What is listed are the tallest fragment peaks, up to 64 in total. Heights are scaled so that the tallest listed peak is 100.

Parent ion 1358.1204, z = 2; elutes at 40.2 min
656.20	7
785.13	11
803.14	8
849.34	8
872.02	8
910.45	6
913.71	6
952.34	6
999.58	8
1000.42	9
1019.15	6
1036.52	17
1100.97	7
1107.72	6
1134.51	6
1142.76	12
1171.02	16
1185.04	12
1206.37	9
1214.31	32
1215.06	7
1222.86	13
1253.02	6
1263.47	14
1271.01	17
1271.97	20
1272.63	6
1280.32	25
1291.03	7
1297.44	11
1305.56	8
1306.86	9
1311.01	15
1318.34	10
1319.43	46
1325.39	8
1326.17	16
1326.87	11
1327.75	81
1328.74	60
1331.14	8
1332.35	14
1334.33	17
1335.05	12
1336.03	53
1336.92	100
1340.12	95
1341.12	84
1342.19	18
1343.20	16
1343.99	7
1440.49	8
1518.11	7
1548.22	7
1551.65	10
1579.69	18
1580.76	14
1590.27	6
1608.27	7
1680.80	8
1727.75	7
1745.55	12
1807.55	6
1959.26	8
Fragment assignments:
1107.72 y11
849.34 y17 2+
1142.76 y22 2+
1171.02 y23 2+
1271.97 y25 2+
656.20 b6
803.14 b7
1745.55 b16
952.34 y10-H2O
1579.69 y16-NH3
1680.80 y17-NH3
1000.42 b9-H2O
1727.75 b16-H2O
785.13 b7-H2O or y7
1580.76 y16-NH3 M+1
Leading candidate: (+42.01)-MNSGHSFSQTPSASFHGAGGGWGRPR [almost certain]
Formula: C116H167N39O36S | Theoretical neutral mass: 2714.2157 Da | Precursor error: +3.9 ppm | Backbone bonds with an ion: 8 of 25 | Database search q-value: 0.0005 | Protein's organism: Homo sapiens | Observed mass: 2714.226 Da

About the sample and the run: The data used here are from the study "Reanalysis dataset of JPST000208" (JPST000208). Species sampled: Homo sapiens. The digestion used trypsin. Spectrometer: LTQ Orbitrap Velos. Expect fragment mass errors of up to 0.5 m/z.